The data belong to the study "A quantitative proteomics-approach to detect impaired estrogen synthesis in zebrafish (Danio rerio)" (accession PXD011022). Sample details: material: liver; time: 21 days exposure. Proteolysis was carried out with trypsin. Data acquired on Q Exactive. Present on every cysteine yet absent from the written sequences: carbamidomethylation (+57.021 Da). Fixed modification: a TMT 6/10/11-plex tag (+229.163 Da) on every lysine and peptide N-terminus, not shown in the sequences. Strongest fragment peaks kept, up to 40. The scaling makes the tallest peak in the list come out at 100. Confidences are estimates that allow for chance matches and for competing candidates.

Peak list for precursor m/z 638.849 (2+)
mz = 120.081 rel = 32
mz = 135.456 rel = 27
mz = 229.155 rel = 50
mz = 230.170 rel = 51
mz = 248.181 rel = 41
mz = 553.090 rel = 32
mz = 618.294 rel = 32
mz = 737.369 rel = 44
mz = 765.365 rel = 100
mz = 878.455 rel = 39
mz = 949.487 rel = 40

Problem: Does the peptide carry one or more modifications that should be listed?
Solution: No reportable modification.

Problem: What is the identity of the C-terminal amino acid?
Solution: Leucine or isoleucine (L/I)

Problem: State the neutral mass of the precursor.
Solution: 1275.683 Da, found by subtracting 1.00728 from the m/z and multiplying the difference by 2.

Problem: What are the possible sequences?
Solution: DESGFLAVPL, 99%

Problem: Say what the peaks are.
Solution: 120.081 = F immonium, 229.155 = y2, 230.170 = intact tag, 618.294 = b4, 737.369 = a5, 765.365 = b5, 878.455 = b6, 949.487 = b7